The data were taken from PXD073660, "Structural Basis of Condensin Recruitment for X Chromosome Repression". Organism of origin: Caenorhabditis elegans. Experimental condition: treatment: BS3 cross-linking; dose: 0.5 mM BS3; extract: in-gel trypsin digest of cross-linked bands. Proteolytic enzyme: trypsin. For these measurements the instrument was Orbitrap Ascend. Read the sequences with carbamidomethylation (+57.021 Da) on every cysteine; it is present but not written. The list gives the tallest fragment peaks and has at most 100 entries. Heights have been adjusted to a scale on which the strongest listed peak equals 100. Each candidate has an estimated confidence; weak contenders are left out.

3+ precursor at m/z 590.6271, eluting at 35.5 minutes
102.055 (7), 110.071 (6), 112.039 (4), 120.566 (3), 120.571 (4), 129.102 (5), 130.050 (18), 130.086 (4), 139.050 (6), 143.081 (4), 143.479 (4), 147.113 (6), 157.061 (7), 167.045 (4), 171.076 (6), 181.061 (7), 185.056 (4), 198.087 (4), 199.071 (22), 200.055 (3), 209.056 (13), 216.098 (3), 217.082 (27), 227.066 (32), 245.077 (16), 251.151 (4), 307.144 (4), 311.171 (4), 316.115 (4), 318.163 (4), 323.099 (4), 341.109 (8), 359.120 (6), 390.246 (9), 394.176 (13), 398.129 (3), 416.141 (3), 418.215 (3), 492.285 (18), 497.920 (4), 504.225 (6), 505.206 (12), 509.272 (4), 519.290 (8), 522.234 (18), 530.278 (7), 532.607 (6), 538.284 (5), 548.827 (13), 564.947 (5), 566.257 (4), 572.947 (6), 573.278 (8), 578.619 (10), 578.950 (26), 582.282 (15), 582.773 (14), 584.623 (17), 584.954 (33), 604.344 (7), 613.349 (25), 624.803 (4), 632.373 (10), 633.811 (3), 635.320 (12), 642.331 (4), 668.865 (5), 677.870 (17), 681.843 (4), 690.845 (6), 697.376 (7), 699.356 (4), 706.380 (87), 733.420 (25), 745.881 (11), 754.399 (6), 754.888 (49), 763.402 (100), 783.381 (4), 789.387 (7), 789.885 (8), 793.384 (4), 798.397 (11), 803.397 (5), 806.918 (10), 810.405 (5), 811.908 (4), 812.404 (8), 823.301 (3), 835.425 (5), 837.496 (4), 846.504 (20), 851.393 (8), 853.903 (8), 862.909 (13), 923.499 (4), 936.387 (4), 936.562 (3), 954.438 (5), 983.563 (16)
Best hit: (ac)-DSNGEEIHLTLESRK
Match confidence: fairly confident, 85%
Competing matches: another sequence or form, doubtful, 15%
Mods: acetylation on the N-terminus; Molecular formula: C73H120N22O29; Calculated mass: 1768.8592 Da; Error: +0.2 ppm; Share of listed intensity explained: 61%; Bond coverage: 13 of 14; Residues whose order the peaks leave open: S13-R14
Peaks accounted for: 763.402 (y13^2), 706.380 (y12^2), 754.888 (y13-NH3^2), 584.954 (precursor-NH3^3), 227.066 (b2-H2O), 217.082 (a2), 613.349 (y10^2), 733.420 (y6), 846.504 (y7), 492.285 (y8^2), 130.050 (a1), 677.870 (y11^2), 584.623 (precursor-H2O^3), 983.563 (y8), 245.077 (b2), 548.827 (y9^2), 798.397 (y14-NH3^2), 632.373 (y5), 806.918 (y14^2), 390.246 (y3), 341.109 (b3-H2O), 519.290 (y4), 102.055 (immonium E), 697.376 (y12-H2O^2), 604.344 (y10-H2O^2), 147.113 (y1), 110.071 (immonium H), 359.120 (b3), 754.399 (y13-H2O^2), 129.102 (y1-H2O), 668.865 (y11-H2O^2), 538.284 (y14^3), 251.151 (int IH), 509.272 (y13^3), 130.086 (y1-NH3), 316.115 (int GEE), 398.129 (b4-H2O), 416.141 (b4)